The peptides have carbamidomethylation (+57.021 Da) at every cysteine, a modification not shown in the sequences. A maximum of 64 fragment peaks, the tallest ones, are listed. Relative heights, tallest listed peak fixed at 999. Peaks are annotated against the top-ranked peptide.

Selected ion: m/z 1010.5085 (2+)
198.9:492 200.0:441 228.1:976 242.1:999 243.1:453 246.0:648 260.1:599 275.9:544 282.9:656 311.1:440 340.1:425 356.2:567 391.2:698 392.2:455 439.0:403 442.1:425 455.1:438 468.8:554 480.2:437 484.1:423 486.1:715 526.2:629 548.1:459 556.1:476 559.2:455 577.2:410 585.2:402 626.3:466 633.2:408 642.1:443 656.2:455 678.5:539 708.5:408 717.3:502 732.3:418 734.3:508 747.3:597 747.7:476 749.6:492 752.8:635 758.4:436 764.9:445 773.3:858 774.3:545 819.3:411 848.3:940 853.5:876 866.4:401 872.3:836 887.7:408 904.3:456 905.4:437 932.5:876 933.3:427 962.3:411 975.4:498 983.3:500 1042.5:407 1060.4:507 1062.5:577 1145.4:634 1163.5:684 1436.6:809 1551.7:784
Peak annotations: y2 = 260.1, y3 = 391.2, y5 = 633.2, y6 = 732.3, y8 = 975.4, y9 = 1062.5, y10 = 1163.5, y12 = 1436.6, y13 = 1551.7, b3 = 242.1, b4 = 356.2
Proposed sequence: GAINIDCITSDQVEIMLK (confidence 99%)
PTMs: only the fixed ones
Molecular formula: C85H146N22O30S2
Theoretical neutral mass: 2019.0017 Da
Error: +0.4 ppm
Species: Trichodesmium erythraeum
Precursor neutral mass: 2019.002 Da

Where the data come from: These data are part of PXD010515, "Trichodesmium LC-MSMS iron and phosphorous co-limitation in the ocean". Organism(s): Trichodesmium erythraeum IMS101. Sample conditions: strain: IMS101. Protein digestion was performed with trypsin. Note that the instrument was Orbitrap Fusion. Low-resolution MS/MS; allow 0.5 m/z on fragment masses.